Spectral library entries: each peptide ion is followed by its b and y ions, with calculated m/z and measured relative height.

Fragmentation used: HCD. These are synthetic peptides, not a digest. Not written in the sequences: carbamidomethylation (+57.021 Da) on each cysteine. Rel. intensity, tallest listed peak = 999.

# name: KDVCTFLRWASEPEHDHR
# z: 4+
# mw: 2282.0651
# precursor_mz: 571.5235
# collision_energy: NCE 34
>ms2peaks
175.119 : 649 "y1"
244.129 : 80 "b2"
282.635 : 200 "y4²⁺"
312.178 : 999 "y2"
343.198 : 60 "b3"
395.683 : 260 "y6²⁺"
427.205 : 140 "y3"
432.718 : 30 "b7²⁺"
510.768 : 30 "b8²⁺"
564.264 : 230 "y4"
594.289 : 70 "y14³⁺"
619.630 : 30 "b15³⁺"
639.327 : 80 "b10²⁺"
647.632 : 100 "y15³⁺"
657.972 : 60 "b16³⁺"
680.655 : 50 "y16³⁺"
682.843 : 40 "b11²⁺"
693.306 : 100 "y5"
710.329 : 50 "y11²⁺"
718.997 : 100 "y17³⁺"
747.364 : 210 "b12²⁺"
766.871 : 60 "y12²⁺"
790.359 : 280 "y6"
840.406 : 80 "y13²⁺"
890.929 : 210 "y14²⁺"
970.945 : 160 "y15²⁺"
END

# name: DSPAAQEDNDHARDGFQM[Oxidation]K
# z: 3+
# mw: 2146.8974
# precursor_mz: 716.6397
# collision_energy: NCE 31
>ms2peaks
147.113 : 40 "y1"
203.066 : 120 "b2"
294.148 : 80 "y2"
300.119 : 60 "b3"
371.156 : 180 "b4"
442.193 : 100 "b5"
553.264 : 220 "y9²⁺"
610.777 : 20 "y10²⁺"
626.297 : 80 "y5"
667.799 : 160 "y11²⁺"
725.312 : 180 "y12²⁺"
741.324 : 20 "y6"
789.834 : 440 "y13²⁺"
790.322 : 220 "b15²⁺"
853.863 : 380 "y14²⁺"
889.382 : 999 "y15²⁺"
897.425 : 40 "y7"
924.900 : 639 "y16²⁺"
928.364 : 20 "b9"
973.427 : 400 "y17²⁺"
1105.521 : 100 "y9"
1334.591 : 20 "y11"
END

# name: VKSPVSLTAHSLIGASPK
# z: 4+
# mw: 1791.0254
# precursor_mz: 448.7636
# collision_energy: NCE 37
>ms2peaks
147.113 : 270 "y1"
206.631 : 30 "b4²⁺"
228.171 : 210 "b2"
244.166 : 999 "y2"
256.166 : 90 "b5²⁺"
315.203 : 230 "b3"
331.198 : 290 "y3"
402.235 : 70 "y4"
412.255 : 180 "b4"
442.266 : 20 "b9²⁺"
455.261 : 340 "y9²⁺"
459.256 : 509 "y5"
490.780 : 40 "y10²⁺"
541.304 : 170 "y11²⁺"
554.311 : 30 "b11²⁺"
572.340 : 240 "y6"
597.846 : 20 "y12²⁺"
598.356 : 30 "b6"
641.362 : 70 "y13²⁺"
685.424 : 150 "y7"
772.456 : 480 "y8"
823.467 : 30 "b17²⁺"
909.515 : 230 "y9"
980.552 : 70 "y10"
1081.600 : 70 "y11"
END

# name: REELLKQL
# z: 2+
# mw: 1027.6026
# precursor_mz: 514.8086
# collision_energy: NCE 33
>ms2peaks
132.102 : 100 "y1"
260.160 : 140 "y2"
388.255 : 70 "y3"
415.194 : 100 "b3"
449.261 : 500 "b7²⁺"
528.278 : 220 "b4"
641.362 : 729 "b5"
769.457 : 999 "b6"
END

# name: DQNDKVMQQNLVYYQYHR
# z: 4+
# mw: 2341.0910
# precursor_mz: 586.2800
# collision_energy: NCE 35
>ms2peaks
156.593 : 20 "y2²⁺"
175.119 : 799 "y1"
238.124 : 40 "y3²⁺"
244.093 : 719 "b2"
301.132 : 40 "b5²⁺"
302.154 : 30 "y4²⁺"
312.178 : 370 "y2"
383.685 : 280 "y5²⁺"
416.187 : 30 "b7²⁺"
465.217 : 539 "y6²⁺"
473.163 : 110 "b4"
475.241 : 669 "y3"
480.216 : 100 "b8²⁺"
514.751 : 290 "y7²⁺"
544.245 : 60 "b9²⁺"
571.293 : 120 "y8²⁺"
601.258 : 210 "b5"
603.300 : 739 "y4"
628.315 : 50 "y9²⁺"
657.809 : 90 "b11²⁺"
662.328 : 20 "y15³⁺"
692.344 : 40 "y10²⁺"
700.326 : 310 "b6"
707.343 : 20 "b12²⁺"
766.363 : 799 "y5"
821.893 : 20 "y12²⁺"
831.367 : 110 "b7"
929.426 : 999 "y6"
959.425 : 90 "b8"
1028.495 : 320 "y7"
1141.579 : 50 "y8"
END

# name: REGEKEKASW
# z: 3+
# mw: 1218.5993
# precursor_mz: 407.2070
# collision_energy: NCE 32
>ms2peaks
205.097 : 812 "y1"
286.151 : 300 "b2"
292.129 : 312 "y2"
343.172 : 687 "b3"
365.180 : 212 "b6²⁺"
429.227 : 337 "b7²⁺"
464.746 : 524 "b8²⁺"
472.215 : 999 "b4"
491.261 : 287 "y4"
508.262 : 837 "b9²⁺"
600.310 : 500 "b5"
620.304 : 300 "y5"
729.353 : 425 "b6"
END

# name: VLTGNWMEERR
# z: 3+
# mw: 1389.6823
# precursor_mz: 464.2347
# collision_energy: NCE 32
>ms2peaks
175.119 : 90 "y1"
213.160 : 80 "b2"
230.635 : 10 "y3²⁺"
331.220 : 70 "y2"
453.716 : 40 "y6²⁺"
460.263 : 30 "y3"
510.738 : 40 "y7²⁺"
539.248 : 150 "y8²⁺"
589.772 : 999 "y9²⁺"
646.314 : 310 "y10²⁺"
720.346 : 10 "y5"
1060.477 : 10 "b9"
END

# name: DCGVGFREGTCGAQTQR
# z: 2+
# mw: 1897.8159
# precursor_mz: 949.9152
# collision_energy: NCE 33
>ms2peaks
175.119 : 90 "y1"
276.065 : 20 "b2"
303.178 : 20 "y2"
333.086 : 90 "b3"
404.225 : 20 "y3"
432.155 : 20 "b4"
632.297 : 20 "y11²⁺"
660.342 : 30 "y6"
734.341 : 20 "y13²⁺"
792.346 : 40 "b7"
812.386 : 40 "y15²⁺"
820.373 : 30 "y7"
892.402 : 999 "y16²⁺"
921.388 : 40 "b8"
978.442 : 90 "y9"
1107.485 : 60 "y10"
1367.547 : 20 "b13"
1495.605 : 20 "b14"
END

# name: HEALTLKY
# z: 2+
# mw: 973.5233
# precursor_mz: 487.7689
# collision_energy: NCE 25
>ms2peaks
182.081 : 140 "y1"
267.109 : 290 "b2"
310.176 : 330 "y2"
338.146 : 70 "b3"
397.232 : 100 "b7²⁺"
423.260 : 40 "y3"
451.230 : 130 "b4"
524.308 : 40 "y4"
552.278 : 320 "b5"
665.362 : 999 "b6"
708.429 : 220 "y6"
793.457 : 100 "b7"
837.472 : 180 "y7"
END